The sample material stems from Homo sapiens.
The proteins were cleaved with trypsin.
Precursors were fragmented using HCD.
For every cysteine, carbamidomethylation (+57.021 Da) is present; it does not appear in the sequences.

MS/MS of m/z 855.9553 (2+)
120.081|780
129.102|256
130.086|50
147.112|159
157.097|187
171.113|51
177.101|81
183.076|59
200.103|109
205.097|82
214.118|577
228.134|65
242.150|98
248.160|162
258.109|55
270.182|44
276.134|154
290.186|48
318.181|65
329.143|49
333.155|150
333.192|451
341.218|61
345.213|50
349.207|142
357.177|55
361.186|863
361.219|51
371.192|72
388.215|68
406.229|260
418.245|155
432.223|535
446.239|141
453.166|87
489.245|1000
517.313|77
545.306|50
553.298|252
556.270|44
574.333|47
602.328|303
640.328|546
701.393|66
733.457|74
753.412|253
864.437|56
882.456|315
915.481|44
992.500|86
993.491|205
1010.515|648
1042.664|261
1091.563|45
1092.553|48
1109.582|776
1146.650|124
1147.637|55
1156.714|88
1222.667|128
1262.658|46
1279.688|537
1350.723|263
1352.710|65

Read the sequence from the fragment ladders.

Precursor at m/z 855.9553 and 2+, hence neutral mass 1709.896 Da.

The y ions, taken from the C-terminus, build up from water plus a proton (19.018):
y1 147.112: +128.094 = K
y2 248.160: +101.048 = T
y3 349.207: +101.047 = T
y4 406.229: +57.022 = G
y5 553.298: +147.069 = F
y6 640.328: +87.030 = S
y7 753.412: +113.084 = L/I
y8 882.456: +129.044 = E
y9 1010.515: +128.059 = Q
y10 1109.582: +99.067 = V
y11 1222.667: +113.085 = L/I
y12 1279.688: +57.021 = G
y13 1350.723: +71.035 = A
The last y ion falls 360.18 short of MH+, which corresponds to an open gap

b series from the N-terminal end, starting value H+ (1.007):
b? 157.097: +156.090 = possibly R, or G + V
b? 214.118: +57.021 = G
b? 361.186: +147.068 = F
b? 432.223: +71.037 = A
b? 489.245: +57.022 = G
b? 602.328: +113.083 = L/I
b? 701.393: +99.065 = V

So far the sequence reads <156.090>GFAGLVQELSFGTTK, with masses in place of the unread parts. L stands for leucine or isoleucine, which have the same mass.

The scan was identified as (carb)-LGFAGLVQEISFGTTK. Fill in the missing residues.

(carb)-L accounts for the 156.090 gap (calc. 156.090).
Whole peptide: calculated 1709.899 Da, measured 1709.896.

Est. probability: 99%
Ions assigned:
m/z 120.081: immonium F
m/z 129.102: a1
m/z 130.086: y1-NH3
m/z 147.112: y1
m/z 157.097: b1
m/z 171.113: internal GL
m/z 177.101: internal GF-CO
m/z 205.097: internal GF
m/z 214.118: b2
m/z 228.134: internal VQ
m/z 242.150: internal AGL
m/z 248.160: y2
m/z 258.109: internal QE
m/z 270.182: internal GLV
m/z 276.134: internal GFA
m/z 333.155: internal GFAG
m/z 333.192: a3
m/z 341.218: internal LVQ
m/z 349.207: y3
m/z 357.177: internal VQE
m/z 361.186: b3
m/z 371.192: internal QEI
m/z 388.215: y4-H2O
m/z 406.229: y4
m/z 432.223: b4
m/z 489.245: b5
m/z 553.298: y5
m/z 574.333: a6
m/z 602.328: b6
m/z 640.328: y6
m/z 701.393: b7
m/z 753.412: y7
m/z 864.437: y8-H2O
m/z 882.456: y8
m/z 992.500: y9-H2O
m/z 993.491: y9-NH3
m/z 1010.515: y9
m/z 1091.563: y10-H2O
m/z 1092.553: y10-NH3
m/z 1109.582: y10
m/z 1222.667: y11
m/z 1262.658: y12-NH3
m/z 1279.688: y12
m/z 1350.723: y13